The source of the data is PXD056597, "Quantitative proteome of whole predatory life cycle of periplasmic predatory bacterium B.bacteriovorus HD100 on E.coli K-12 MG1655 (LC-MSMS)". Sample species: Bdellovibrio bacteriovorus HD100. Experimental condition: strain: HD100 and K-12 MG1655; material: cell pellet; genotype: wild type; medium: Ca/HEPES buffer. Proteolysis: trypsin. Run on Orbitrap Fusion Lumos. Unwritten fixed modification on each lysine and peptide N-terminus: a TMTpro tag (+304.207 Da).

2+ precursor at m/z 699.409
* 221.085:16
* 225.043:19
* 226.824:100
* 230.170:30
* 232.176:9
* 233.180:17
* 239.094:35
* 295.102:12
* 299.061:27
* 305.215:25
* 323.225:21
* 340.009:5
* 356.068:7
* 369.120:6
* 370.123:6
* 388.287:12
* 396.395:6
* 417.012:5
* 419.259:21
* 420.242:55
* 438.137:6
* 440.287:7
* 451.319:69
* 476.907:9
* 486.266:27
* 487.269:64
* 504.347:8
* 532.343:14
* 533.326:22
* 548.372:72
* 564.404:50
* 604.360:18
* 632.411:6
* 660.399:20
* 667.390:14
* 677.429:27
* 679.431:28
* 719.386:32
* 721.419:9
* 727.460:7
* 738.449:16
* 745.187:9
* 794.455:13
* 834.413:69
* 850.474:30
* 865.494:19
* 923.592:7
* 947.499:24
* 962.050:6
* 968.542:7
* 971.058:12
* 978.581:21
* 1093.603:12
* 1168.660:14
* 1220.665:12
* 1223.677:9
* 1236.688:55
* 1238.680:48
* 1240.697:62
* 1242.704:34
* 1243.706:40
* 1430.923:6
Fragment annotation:
* 451.32 = y1+
* 564.40 = y2+
* 679.43 = y3+
* 794.46 = y4+
* 865.49 = y5+
* 978.58 = y6+
* 420.24 = b1+
* 533.33 = b2+
* 604.36 = b3+
* 719.39 = b4+
* 834.41 = b5+
* 947.50 = b6+
* 305.22 = whole tag
Leading candidate: DIADDIK
Confidence: almost certain
Calculated mass: 1396.8059 Da
Share of listed intensity explained: 30%
Bond coverage: 6 of 6
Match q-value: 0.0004
Protein match: Glutathione peroxidase (B9G79_15750, A0A1Z3NBU9)
Position in protein: 151-157
Organism: Bdellovibrio bacteriovorus